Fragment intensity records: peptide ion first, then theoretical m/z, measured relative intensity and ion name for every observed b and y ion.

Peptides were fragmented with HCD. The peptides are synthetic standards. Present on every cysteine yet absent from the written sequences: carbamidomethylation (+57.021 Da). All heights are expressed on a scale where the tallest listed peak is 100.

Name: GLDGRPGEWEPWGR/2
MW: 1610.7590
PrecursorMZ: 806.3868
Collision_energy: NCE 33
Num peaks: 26
171.113 3 b2
175.119 8 y1
232.140 2 y2
286.140 2 b3
343.161 1 b4
418.220 1 y3
499.262 17 b5
515.273 33 y4
549.254 1 b10^2
557.259 5 y9^2
597.781 2 b11^2
635.310 1 y10^2
644.315 3 y5
663.821 100 y11^2
721.334 3 y12^2
777.876 1 y13^2
782.379 7 b8
830.394 11 y6
959.437 2 y7
968.458 3 b9
1016.458 3 y8
1097.501 25 b10
1113.511 33 y9
1194.554 1 b11
1380.633 1 b12
1437.655 3 b13

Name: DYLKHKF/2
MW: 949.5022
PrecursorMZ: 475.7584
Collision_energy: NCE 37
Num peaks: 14
166.086 66 y1
279.098 70 b2
280.171 3 y4^2
294.181 71 y2
336.713 13 y5^2
392.182 6 b3
393.219 20 b6^2
418.245 21 y6^2
431.240 100 y3
520.277 3 b4
559.335 44 y4
657.336 5 b5
672.419 35 y5
785.430 2 b6

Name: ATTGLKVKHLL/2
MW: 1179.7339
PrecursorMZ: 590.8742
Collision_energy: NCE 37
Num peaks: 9
173.092 100 b2
245.186 69 y2
382.245 90 y3
504.832 84 y9^2
525.327 57 b10^2
609.408 37 y5
671.409 53 b7
737.503 33 y6
907.609 30 y8

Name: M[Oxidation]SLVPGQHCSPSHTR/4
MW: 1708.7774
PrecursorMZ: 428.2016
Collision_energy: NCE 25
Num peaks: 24
175.119 1 y1
207.116 2 y3^2
235.075 4 b2
276.167 2 y2
299.159 2 y5^2
327.815 2 y8^3
342.675 1 y6^2
348.159 3 b3
389.509 1 y10^3
413.226 2 y3
421.860 100 y11^3
422.690 3 y7^2
447.227 1 b4
454.883 16 y12^3
491.220 8 y8^2
500.258 1 y4
521.588 1 y14^3
555.249 1 y9^2
583.760 7 y10^2
597.310 5 y5
632.286 60 y11^2
681.820 4 y12^2
684.342 2 y6
844.373 2 y7

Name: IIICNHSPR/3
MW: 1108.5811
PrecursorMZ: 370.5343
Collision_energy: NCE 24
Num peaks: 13
175.119 7 y1
227.175 20 b2
248.635 5 y4^2
272.172 11 y2
305.656 6 y5^2
359.204 19 y3
385.672 36 y6^2
442.214 100 y7^2
496.263 19 y4
498.756 46 y8^2
610.306 22 y5
770.336 23 y6
883.420 1 y7

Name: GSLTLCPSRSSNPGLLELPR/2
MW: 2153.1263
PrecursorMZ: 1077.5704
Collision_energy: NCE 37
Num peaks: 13
175.119 95 y1
272.172 87 y2
359.193 54 b4
385.256 97 y3
707.841 30 b14^2
761.920 43 y14^2
894.541 100 y8
949.002 24 y17^2
1059.525 24 b10
1182.648 52 y11
1260.600 83 b12
1414.674 26 b14
1769.885 41 b17

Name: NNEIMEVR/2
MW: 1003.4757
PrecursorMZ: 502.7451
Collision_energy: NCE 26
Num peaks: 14
175.119 10 y1
229.093 35 b2
267.639 1 y4^2
274.187 22 y2
324.181 1 y5^2
358.136 34 b3
403.230 23 y3
445.724 2 y7^2
471.220 5 b4
534.270 100 y4
602.260 1 b5
647.354 75 y5
776.397 51 y6
890.440 5 y7

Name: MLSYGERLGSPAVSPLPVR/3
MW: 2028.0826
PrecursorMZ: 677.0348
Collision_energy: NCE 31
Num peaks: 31
175.119 5 y1
242.666 1 y4^2
245.132 15 b2
291.192 5 y5^2
332.164 6 b3
334.708 2 y6^2
371.240 10 y3
468.287 5 y9^2
484.324 3 y4
547.769 1 b10^2
581.377 29 y5
596.295 1 b11^2
631.814 2 b12^2
668.409 27 y6
674.907 3 y13^2
739.428 2 y14^2
767.477 11 y7
767.939 21 y15^2
837.392 1 b7
838.515 4 y8
849.470 22 y16^2
892.986 100 y17^2
935.567 5 y9
949.528 16 y18^2
1007.498 1 b9
1022.599 1 y10
1079.621 2 y11
1094.530 8 b10
1192.705 1 y12
1262.620 5 b12
1361.688 1 b13

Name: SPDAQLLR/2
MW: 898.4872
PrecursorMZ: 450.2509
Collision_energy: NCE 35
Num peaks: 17
175.119 21 y1
185.092 28 b2
265.176 1 y4^2
288.203 12 y2
300.119 21 b3
300.695 1 y5^2
358.208 1 y6^2
371.156 4 b4
401.287 24 y3
406.735 74 y7^2
499.215 2 b5
529.346 29 y4
600.383 63 y5
612.299 1 b6
715.410 100 y6
725.383 3 b7
812.462 8 y7

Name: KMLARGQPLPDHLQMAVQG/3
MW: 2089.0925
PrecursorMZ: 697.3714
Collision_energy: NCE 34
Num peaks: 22
204.098 100 y2
260.143 4 b2
303.166 14 y3
329.197 2 b6^2
374.203 3 y4
393.226 9 b7^2
441.753 19 b8^2
498.295 26 b9^2
546.821 2 b10^2
600.365 4 b5
604.334 22 b11^2
672.864 70 b12^2
729.406 92 b13^2
785.445 33 b7
793.435 84 b14^2
858.955 40 b15^2
859.444 42 y16^2
882.498 3 b8
894.474 73 b16^2
944.008 18 b17^2
995.582 25 b9
1207.662 11 b11

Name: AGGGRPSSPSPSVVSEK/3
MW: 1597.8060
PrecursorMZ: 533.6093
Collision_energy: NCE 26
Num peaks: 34
129.066 14 b2
147.113 3 y1
186.087 1 b3
248.635 1 b6^2
276.155 1 y2
292.151 1 b7^2
335.667 8 b8^2
363.187 8 y3
373.208 100 y7^2
384.193 19 b9^2
399.210 3 b5
416.724 1 y8^2
427.709 31 b10^2
462.256 9 y4
465.251 31 y9^2
476.236 3 b11^2
496.263 1 b6
508.767 2 y10^2
519.752 2 b12^2
561.324 8 y5
569.286 1 b13^2
583.295 5 b7
600.809 1 y12^2
648.356 18 y6
670.327 53 b8
678.859 1 y13^2
707.370 4 y14^2
735.881 49 y15^2
745.409 99 y7
764.392 63 y16^2
832.441 15 y8
854.411 37 b10
929.494 7 y9
1200.611 1 y12

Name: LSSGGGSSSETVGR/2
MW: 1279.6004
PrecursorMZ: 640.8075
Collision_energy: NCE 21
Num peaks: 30
175.119 2 y1
201.123 20 b2
232.140 20 y2
288.155 3 b3
331.209 5 y3
345.177 5 b4
402.198 6 b5
432.257 9 y4
440.212 1 y9^2
459.220 4 b6
468.723 3 y10^2
497.233 6 y11^2
540.749 100 y12^2
546.252 5 b7
561.299 6 y5
584.265 33 y13^2
633.284 3 b8
648.331 14 y6
720.316 1 b9
735.363 18 y7
822.395 11 y8
849.358 3 b10
879.417 12 y9
936.438 13 y10
950.406 1 b11
993.460 15 y11
1049.475 4 b12
1080.492 19 y12
1106.496 1 b13
1167.524 4 y13